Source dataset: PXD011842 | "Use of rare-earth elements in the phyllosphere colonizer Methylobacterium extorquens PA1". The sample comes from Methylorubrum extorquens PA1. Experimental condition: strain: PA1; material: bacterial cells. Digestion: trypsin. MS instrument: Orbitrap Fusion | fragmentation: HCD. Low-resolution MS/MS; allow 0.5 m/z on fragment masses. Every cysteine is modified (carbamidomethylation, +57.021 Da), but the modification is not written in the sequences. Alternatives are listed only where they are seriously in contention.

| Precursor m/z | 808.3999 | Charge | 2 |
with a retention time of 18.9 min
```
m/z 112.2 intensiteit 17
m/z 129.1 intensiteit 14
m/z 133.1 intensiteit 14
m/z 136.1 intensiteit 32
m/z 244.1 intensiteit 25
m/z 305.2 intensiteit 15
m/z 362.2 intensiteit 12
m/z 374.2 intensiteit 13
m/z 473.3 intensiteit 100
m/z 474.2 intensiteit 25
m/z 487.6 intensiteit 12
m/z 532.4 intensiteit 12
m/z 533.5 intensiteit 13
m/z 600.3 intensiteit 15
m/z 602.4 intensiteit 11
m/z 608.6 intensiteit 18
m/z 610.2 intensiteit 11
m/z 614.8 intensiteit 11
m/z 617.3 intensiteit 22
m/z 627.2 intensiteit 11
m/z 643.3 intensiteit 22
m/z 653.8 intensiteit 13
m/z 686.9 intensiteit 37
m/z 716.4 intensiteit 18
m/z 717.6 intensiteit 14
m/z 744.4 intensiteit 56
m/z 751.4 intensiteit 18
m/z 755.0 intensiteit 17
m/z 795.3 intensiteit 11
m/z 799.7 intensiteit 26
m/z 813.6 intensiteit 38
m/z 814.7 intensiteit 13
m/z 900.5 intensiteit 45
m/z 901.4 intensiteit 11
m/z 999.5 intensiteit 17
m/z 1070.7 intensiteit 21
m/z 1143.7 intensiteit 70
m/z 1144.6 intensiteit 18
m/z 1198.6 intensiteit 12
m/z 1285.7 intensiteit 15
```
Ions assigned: y3+ 305.2, y5+ 473.3, y7+ 716.4, y8+ 813.6, y9+ 900.5, y10+ 999.5, y11+ 1070.7, y13+ 1198.6, y14+ 1285.7, y14++ 643.3, y15++ 686.9, b2+ 244.1, b7+ 617.3, b12+ 1143.7, y1-H2O+ 129.1, b7-NH3+ 600.3, p-H2O++ 799.7, y5+ isotope 474.2, y8+ isotope 814.7, y9+ isotope 901.4, b12+ isotope 1144.6
Sequences that fit:
1. DQSSGAAVSPKDPATGK (confidence 99%)
Modified residues: none
Mass error: +0.2 ppm